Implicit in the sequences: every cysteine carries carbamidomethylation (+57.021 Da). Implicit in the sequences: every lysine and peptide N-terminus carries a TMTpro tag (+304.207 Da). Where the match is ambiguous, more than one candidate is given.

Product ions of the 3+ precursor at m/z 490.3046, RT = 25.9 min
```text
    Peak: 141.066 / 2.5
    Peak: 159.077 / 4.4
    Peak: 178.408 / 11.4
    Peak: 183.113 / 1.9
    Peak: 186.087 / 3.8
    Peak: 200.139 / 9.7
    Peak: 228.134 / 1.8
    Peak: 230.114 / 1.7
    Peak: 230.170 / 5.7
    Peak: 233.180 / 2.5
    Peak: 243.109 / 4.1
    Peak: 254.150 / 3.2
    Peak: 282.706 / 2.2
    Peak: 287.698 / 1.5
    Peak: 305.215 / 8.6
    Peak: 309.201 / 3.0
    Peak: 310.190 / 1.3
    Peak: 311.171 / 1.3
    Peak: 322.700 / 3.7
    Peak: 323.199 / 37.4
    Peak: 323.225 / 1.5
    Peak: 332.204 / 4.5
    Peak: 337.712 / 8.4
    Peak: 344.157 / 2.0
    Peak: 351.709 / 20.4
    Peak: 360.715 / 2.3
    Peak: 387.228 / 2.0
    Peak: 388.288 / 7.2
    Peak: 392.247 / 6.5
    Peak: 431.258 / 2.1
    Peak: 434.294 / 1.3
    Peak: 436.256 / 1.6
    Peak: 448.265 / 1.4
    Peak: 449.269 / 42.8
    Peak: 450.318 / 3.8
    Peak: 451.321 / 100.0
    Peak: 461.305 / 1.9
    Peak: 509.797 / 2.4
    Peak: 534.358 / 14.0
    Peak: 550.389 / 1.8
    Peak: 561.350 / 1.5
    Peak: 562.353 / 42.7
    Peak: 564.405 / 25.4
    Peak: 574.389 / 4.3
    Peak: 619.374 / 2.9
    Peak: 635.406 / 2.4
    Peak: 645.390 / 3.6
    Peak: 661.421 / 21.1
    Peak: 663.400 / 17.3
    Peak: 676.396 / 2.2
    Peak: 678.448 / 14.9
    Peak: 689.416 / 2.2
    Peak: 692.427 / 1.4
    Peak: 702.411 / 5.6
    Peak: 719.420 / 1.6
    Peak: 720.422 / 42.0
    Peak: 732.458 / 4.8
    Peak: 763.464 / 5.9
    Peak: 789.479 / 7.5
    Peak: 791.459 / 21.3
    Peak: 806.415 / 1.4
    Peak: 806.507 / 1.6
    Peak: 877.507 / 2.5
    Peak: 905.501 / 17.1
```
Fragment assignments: 451.321 (y1+ +K) | 564.405 (y2+ +I) | 282.706 (y2++) | 678.448 (y3+ +N) | 806.507 (y5+ +GA) | 392.247 (b1+ +S) | 449.269 (b2+ +G) | 562.353 (b3+ +L) | 663.400 (b4+ +T) | 720.422 (b5+ +G) | 791.459 (b6+ +A) | 905.501 (b7+ +N) | 434.294 (y1-NH3+) | 661.421 (y3-NH3+) | 732.458 (y4-NH3+) | 789.479 (y5-NH3+) | 431.258 (b2-H2O+) | 645.390 (b4-H2O+) | 702.411 (b5-H2O+) | 534.358 (a3+) | 635.406 (a4+) | 692.427 (a5+) | 763.464 (a6+) | 877.507 (a7+) | 141.066 (internal-TG-H2O) | 159.077 (internal-TG) | 186.087 (internal-AN) | 200.139 (internal-NI-CO) | 228.134 (internal-NI) | 230.114 (internal-TGA) | 243.109 (internal-GAN) | 344.157 (internal-TGAN) | 305.215 (intact tag)
Putative peptide: SGLTGANIK
Estimated confidence: 0.50
Other possibilities: SGLTGANLK (prob. 0.50)
I/L variants: identical fragment masses.
Precursor neutral mass: 1467.892 Da

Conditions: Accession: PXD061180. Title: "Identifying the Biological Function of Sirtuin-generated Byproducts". organism=Homo sapiens. Experimental condition: strain: HCT116; material: cell lysate; extract: soluble fraction after 48-58 °C heat gradient; multiplexed treatments: water control, O-acetyl-ADP-ribose, ADP-ribose, nicotinamide, NAD, AMP (1 mM each). Proteins were digested with trypsin. Instrument = Orbitrap Fusion Lumos; fragmentation = HCD.